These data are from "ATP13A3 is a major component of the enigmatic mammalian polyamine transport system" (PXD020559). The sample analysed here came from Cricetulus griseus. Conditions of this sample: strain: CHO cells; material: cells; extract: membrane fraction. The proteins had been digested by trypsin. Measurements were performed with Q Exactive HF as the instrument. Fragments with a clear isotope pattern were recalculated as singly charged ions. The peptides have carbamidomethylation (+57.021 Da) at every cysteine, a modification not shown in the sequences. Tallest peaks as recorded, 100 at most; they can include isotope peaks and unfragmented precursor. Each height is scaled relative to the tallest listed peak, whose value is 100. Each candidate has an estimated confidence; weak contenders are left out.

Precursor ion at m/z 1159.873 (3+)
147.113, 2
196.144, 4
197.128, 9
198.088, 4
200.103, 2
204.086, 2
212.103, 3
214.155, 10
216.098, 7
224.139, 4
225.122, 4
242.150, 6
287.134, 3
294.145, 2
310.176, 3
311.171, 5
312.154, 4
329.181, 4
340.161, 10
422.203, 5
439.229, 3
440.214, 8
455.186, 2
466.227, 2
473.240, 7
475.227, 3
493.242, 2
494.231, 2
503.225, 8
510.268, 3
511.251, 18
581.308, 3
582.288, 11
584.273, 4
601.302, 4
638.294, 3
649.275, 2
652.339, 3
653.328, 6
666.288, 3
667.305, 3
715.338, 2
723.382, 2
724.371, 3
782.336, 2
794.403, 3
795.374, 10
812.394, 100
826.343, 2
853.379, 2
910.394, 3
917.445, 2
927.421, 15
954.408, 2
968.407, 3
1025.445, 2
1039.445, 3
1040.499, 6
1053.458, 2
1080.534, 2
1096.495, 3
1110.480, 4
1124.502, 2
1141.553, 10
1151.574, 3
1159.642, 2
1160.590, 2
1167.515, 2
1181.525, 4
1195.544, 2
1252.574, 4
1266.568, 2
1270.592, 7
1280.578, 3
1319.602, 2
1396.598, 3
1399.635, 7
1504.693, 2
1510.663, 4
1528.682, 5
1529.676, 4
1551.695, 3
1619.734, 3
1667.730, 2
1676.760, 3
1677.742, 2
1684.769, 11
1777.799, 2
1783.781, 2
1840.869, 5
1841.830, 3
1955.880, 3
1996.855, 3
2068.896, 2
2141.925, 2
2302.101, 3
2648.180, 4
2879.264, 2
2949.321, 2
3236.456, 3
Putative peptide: QLSQAAAAAATNHTADN(deam)GVGVEEETLDPNQYYK 95%
Calculated monoisotopic mass: 3476.5968 Da
From protein: Lysine--tRNA ligase (KARS1, P37879)
Organism: Cricetulus griseus
Ion assignments:
y1	147.113
SQ-H2O internal	198.088
QA internal	200.103
PN internal	212.103
a2	214.155
SQ internal	216.098
b2-H2O	224.139
b2-NH3	225.122
b2	242.150
SQA internal	287.134
y2	310.176
b3-H2O	311.171
b3-NH3	312.154
b3	329.181
PNQ internal	340.161
b4-H2O	439.229
b4-NH3	440.214
DPNQ internal	455.186
y3	473.240
PNQY internal	503.225
b5-H2O	510.268
b5-NH3	511.251
b6-H2O	581.308
b6-NH3	582.288
y4-NH3	584.273
y4	601.302
b7-H2O	652.339
b7-NH3	653.328
PNQYY internal	666.288
y5	715.338
b8-H2O	723.382
b8-NH3	724.371
y6-NH3	795.374
y6	812.394
y7-NH3	910.394
y7	927.421
y8	1040.499
b12-H2O	1080.534
y9	1141.553
y21-H2O++	1181.525
y10-H2O	1252.574
y10	1270.592
y11	1399.635
y12-H2O	1510.663
y12	1528.682
y12 iso1	1529.676
b17-H2O	1619.734
y14-NH3	1667.730
b18-H2O	1676.760
b18-NH3	1677.742
y14	1684.769
y16	1840.869
y17	1955.880
b27-H2O	2648.180
y27	2879.264
y31	3236.456